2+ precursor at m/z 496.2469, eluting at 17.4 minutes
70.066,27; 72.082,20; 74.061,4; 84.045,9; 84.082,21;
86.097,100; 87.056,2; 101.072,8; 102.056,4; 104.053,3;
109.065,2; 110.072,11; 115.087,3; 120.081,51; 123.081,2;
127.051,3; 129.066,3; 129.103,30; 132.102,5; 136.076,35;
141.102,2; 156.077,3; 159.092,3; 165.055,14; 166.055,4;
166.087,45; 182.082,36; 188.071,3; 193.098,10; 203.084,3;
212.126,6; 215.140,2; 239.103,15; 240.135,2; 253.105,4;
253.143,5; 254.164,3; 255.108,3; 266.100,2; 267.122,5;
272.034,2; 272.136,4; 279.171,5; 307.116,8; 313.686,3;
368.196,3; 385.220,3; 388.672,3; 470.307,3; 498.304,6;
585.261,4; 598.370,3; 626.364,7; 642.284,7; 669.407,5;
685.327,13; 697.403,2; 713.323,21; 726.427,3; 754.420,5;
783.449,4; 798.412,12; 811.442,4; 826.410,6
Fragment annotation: 70.066 Imm-P, 84.045 Imm-E-H2O, 86.097 Imm-L/I, 101.072 GA-CO internal, 102.056 Imm-E, 120.081 Imm-F, 129.066 GA internal, 166.087 y1, 254.164 b2, 279.171 y2, 585.261 b5, 642.284 b6, 685.327 a7, 713.323 b7, 798.412 a8, 826.410 b8
Interpretation: RPESDGALF
P(correct): 98%
Molecular formula: C43H66N12O15
Calculated mass: 990.4771 Da
Precursor error: +2.2 ppm
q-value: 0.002
Source protein: Putative Nitrite oxidoreductase, alpha subunit (NITMOv2_4538, A0A0K2GJY5)
Protein's organism: Nitrospira moscoviensis
Precursor neutral mass: 990.479 Da
Stretches of unproven order: R1-P2, E3-D5

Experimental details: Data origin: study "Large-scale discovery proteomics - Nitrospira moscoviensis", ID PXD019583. This one is from Nitrospira moscoviensis. Conditions of this sample: strain: M-1; genome: NZ_CP011801.1; material: cells; medium: NOB mineral salts medium with nitrite; setting: membrane bioreactor, steady state; extract: membrane protein fraction (DDM solubilised). Enzyme: chymotrypsin. For these measurements the instrument was Q Exactive.